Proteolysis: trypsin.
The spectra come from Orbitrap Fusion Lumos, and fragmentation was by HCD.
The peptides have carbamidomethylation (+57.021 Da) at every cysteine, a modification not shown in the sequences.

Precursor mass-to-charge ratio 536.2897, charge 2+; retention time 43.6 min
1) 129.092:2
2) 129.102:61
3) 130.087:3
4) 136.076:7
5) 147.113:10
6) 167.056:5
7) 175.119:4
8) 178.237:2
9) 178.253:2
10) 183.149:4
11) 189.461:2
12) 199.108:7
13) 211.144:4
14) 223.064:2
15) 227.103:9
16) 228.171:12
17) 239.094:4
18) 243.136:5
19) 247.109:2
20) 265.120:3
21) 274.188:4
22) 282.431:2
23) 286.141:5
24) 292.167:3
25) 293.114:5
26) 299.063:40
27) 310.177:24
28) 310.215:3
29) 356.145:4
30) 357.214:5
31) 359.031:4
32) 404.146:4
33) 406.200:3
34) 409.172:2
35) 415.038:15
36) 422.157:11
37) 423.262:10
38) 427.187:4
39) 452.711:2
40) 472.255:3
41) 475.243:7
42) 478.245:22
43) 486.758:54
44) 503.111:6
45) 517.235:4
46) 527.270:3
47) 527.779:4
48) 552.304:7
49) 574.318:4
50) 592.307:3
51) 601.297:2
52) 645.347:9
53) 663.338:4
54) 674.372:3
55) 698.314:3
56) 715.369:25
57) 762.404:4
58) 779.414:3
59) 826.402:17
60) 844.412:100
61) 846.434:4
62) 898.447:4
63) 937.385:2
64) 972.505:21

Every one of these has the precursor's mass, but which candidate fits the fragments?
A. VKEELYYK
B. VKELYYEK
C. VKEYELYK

Answer: C (VKEYELYK). b and y ions matched to peaks: 9 for A, 7 for B and 11 for C.

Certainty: 99%
Ion assignments:
147.11	y1
310.18	y2
423.26	y3
552.30	y4
715.37	y5
844.41	y6
972.51	y7
486.76	y7²⁺
228.17	b2
357.21	b3
762.40	b6
129.10	y1-H2O
130.09	y1-NH3
292.17	y2-H2O
826.40	y6-H2O
478.25	y7-NH3²⁺
211.14	b2-NH3
527.78	p-NH3²⁺
243.14	int. EL
265.12	int. EY-CO
293.11	int. EY
404.15	int. EYE-H2O
406.20	int. YEL
422.16	int. EYE
136.08	imm(Y)